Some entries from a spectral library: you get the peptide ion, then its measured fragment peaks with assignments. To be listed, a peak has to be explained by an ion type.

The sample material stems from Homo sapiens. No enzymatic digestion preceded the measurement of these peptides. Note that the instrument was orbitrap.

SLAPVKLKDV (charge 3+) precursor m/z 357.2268
	(84.082 11.3) [imm K-NH3]
	(86.097 45.5) [imm L/I]
	(118.087 5.3) [y1]
	(141.103 11.5) [int AP-CO]
	(157.134 9.7) [int LA-CO]
	(169.098 10.4) [int AP]
	(169.134 18.4) [int PV-CO]
	(173.129 100.0) [a2]
	(185.129 5.0) [int LA]
	(197.129 7.6) [int PV]
	(201.124 13.9) [b2]
	(233.113 5.4) [y2]
	(242.187 6.9) [int KL]
	(361.208 7.4) [y3]
	(438.309 4.9) [int PVKL]
	(474.295 8.4) [y4]
	(602.387 22.1) [y5]
	(681.433 14.4) [int PVKLKD]
	(701.457 12.7) [y6]
	(780.498 5.9) [y7-H2O]
	(798.510 73.8) [y7]
	(869.547 21.5) [y8]
Certainty: 0.99

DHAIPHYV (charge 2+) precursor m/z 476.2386
	(70.066 13.5) [imm P]
	(72.082 18.0) [imm V]
	(86.097 43.4) [imm L/I]
	(110.072 73.2) [imm H]
	(136.076 100.0) [imm Y]
	(207.125 16.1) [int PH-CO]
	(225.099 20.1) [a2]
	(235.083 7.4) [b2-H2O]
	(235.120 47.8) [int PH]
	(253.094 74.0) [b2]
	(281.150 26.9) [y2]
	(301.130 8.0) [int HY]
	(306.121 7.6) [b3-H2O]
	(324.131 48.0) [b3]
	(336.167 38.9) [b6++]
	(398.183 6.7) [int PHY]
	(417.700 6.0) [b7++]
	(418.210 13.2) [y3]
	(418.727 7.2) [y7++]
	(437.215 45.0) [b4]
	(515.262 35.5) [y4]
	(534.269 23.2) [b5]
	(671.328 10.2) [b6]
Certainty: 0.99